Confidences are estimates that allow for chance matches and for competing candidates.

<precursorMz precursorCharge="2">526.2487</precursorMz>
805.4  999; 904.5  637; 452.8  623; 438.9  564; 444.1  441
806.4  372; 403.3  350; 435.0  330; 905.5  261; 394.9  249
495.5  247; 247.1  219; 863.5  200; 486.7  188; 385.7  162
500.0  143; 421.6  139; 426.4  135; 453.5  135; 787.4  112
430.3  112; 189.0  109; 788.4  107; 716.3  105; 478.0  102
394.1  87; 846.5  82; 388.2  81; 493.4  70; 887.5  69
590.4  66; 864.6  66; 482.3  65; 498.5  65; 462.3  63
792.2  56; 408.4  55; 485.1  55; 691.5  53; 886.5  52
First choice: TSAKDSTNVE, probability 0.99
Mods: none; Elemental formula: C41H70N12O20; Calculated mass: 1050.4829 Da; Bond coverage: 7 of 9; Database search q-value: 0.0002; Taxon: Schizosaccharomyces pombe; Neutral mass: 1050.483 Da; Order not fixed by the main ion series: T1-S2, D5-S6
Annotation: 189.0 b2; 247.1 y2; 388.2 b4; 403.3 b8²⁺; 452.8 b9²⁺; 462.3 y4; 485.1 b5-H2O; 590.4 b6; 691.5 b7; 787.4 b8-H2O; 792.2 y7; 805.4 b8; 806.4 b8 M+1; 846.5 y8-NH3; 863.5 y8; 864.6 y8 M+1; 886.5 b9-H2O; 887.5 b9-NH3; 904.5 b9; 905.5 b9 M+1

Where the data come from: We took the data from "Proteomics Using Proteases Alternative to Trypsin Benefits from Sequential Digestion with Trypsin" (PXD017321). The material is from Schizosaccharomyces pombe OY26. The sample: strain: oy26; material: whole cell lysate; extract: in-gel digest with GluC. Digestion protease: Glu-C. Instrument and fragmentation method: LTQ Orbitrap Elite, CID. The fragment scans are low resolution (about ±0.5 m/z).